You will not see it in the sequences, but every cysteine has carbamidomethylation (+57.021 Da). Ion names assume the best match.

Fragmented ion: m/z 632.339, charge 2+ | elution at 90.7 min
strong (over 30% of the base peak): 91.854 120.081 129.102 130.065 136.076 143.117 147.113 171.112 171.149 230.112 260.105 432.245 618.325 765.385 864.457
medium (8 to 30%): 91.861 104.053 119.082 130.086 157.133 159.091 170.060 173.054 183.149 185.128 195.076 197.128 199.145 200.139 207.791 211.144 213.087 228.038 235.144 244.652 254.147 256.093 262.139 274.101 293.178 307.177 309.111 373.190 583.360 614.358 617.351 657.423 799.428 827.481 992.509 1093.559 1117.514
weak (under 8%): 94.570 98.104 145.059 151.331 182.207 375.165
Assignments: {"y1": 147.113, "y2": 262.139, "y4": 432.245, "y5": 618.325, "y6": 765.385, "y7": 864.457, "y8": 992.509, "y9": 1093.559, "b2": 171.112, "y1-H2O": 129.102, "y1-NH3": 130.086, "b3-H2O": 254.147, "a2": 143.117, "internal TQ": 230.112, "imm(F)": 120.081, "imm(W)": 159.091}
Putative IDs:
- GITQVFWGLDK (prob. 99%)
Modifications: none
Formula: C60H90N14O16
Calculated monoisotopic mass: 1262.6659 Da
Protein match: V-type proton ATPase catalytic subunit A (VMA1, P17255)
Species: Saccharomyces cerevisiae
Observed mass: 1262.663 Da
Specificity: one end was not made by the enzyme
Residues whose order the peaks leave open: G1-I2, G8-L9

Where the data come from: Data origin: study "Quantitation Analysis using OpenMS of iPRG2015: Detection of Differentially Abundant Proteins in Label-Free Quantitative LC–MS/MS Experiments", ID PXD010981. The biological source of the sample is Saccharomyces cerevisiae. The proteins were cleaved with trypsin. Acquisition details: instrument Q Exactive, fragmentation HCD.